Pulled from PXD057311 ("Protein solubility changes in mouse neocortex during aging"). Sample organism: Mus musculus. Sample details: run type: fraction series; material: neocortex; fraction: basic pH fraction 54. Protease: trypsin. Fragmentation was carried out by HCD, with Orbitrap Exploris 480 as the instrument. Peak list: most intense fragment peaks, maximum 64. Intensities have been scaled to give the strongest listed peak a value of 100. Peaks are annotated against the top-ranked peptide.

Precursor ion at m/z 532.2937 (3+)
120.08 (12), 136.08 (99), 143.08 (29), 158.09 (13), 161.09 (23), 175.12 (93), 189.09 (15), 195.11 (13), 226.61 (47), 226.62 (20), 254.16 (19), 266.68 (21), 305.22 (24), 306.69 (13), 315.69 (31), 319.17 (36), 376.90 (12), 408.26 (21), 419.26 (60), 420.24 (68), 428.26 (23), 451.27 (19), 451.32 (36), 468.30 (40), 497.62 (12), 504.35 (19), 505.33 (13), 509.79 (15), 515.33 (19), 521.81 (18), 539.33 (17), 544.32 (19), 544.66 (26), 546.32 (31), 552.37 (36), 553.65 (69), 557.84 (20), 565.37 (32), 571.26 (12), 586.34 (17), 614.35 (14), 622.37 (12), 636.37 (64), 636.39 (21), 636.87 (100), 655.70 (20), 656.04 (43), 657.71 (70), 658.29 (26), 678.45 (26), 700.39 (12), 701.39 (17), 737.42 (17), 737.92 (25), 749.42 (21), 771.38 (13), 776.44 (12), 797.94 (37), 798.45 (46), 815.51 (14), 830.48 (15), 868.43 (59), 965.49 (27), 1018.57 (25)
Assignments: 175.12 [y1 +R], 319.17 [y3 +GS], 571.26 [y5 +HD], 658.29 [y6 +S], 771.38 [y7 +I], 868.43 [y8 +P], 965.49 [y9 +P], 420.24 [b1 +[TMTpro]-D], 158.09 [y1-NH3], 505.33 [a2], 305.22 [tag ion]
Call: [TMTpro]-DLPPPISHDGSR (99%)
Mods: a TMTpro tag on the N-terminus
Molecular formula: C63[13C]7H112N18[15N]2O22
Monoisotopic mass: 1593.8436 Da
Bonds covered: 8 of 11
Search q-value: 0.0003
Species: Mus musculus